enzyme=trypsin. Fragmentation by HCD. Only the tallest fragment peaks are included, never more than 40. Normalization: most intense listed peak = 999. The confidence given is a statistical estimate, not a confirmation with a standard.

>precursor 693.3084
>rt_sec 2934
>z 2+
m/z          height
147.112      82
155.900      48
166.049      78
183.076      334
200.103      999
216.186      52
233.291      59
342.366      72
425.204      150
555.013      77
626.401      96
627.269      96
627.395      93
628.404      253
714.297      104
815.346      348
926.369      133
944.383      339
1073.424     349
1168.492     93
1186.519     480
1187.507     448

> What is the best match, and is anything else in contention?
AQIEETSSDYDK
ID confidence: high, 99%

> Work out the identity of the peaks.
y1 147.112, y3 425.204, y5 627.269, y6 714.297, y7 815.346, y8 944.383, y9 1073.424, y10 1186.519, b2 200.103, y8-H2O 926.369, y10-H2O 1168.492, b2-NH3 183.076

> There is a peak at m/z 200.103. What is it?
m/z 200.103 = b2; the first 2 residues (AQ), charge 1+.

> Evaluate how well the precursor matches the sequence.
The calculated m/z comes out at 693.3070, for an error of +2.0 ppm.

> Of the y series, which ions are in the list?
y1, y3, y5, y6, y7, y8, y9 and y10.

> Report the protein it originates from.
Chaperonin GroEL (groEL, Q6MRI1, Bdellovibrio bacteriovorus), residues 350 to 361.